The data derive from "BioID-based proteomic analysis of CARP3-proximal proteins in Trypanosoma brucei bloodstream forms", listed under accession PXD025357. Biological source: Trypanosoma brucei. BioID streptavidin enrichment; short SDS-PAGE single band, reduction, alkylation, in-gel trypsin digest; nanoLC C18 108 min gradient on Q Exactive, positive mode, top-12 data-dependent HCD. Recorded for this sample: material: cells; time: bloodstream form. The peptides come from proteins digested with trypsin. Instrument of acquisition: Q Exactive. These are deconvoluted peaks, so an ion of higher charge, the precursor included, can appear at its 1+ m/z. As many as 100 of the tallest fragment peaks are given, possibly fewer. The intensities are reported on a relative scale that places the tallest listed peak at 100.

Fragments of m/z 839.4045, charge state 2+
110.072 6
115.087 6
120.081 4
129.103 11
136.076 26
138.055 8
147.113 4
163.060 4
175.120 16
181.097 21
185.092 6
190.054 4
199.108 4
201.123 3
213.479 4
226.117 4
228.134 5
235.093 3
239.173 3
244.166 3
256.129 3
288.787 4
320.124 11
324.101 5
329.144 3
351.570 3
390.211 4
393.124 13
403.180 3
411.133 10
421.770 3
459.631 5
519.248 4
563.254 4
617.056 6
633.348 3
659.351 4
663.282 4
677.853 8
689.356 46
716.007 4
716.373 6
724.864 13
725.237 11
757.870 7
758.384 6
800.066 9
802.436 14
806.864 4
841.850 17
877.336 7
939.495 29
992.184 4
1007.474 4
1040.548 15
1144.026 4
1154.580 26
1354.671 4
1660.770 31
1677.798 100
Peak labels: 175.120 = y1 +R, 390.211 = y3 +QS, 519.248 = y4 +E, 689.356 = y6 +GI, 802.436 = y7 +I, 939.495 = y8 +H, 1040.548 = y9 +T, 1154.580 = y10 +N, 677.853 = y12 2+ +SI, 757.870 = y13 2+ +C[Carbamidomethyl], 324.101 = b2 +YC[Carbamidomethyl], 411.133 = b3 +S, 393.124 = b3-H2O, 1677.798 = prec, 110.072 = Imm-H, 136.076 = Imm-Y
Proposed sequence: YC[Carbamidomethyl]SINTHIGIEQSR (secure, 99%)
PTMs: carbamidomethylation on C2
Molecular formula: C70H112N22O24S
Monoisotopic mass: 1676.7941 Da
Precursor mass error: +0.2 ppm
Intensity explained: 54%
Bonds covered: 11 of 13
Order not shown by the fragments: G9-I10, Q12-S13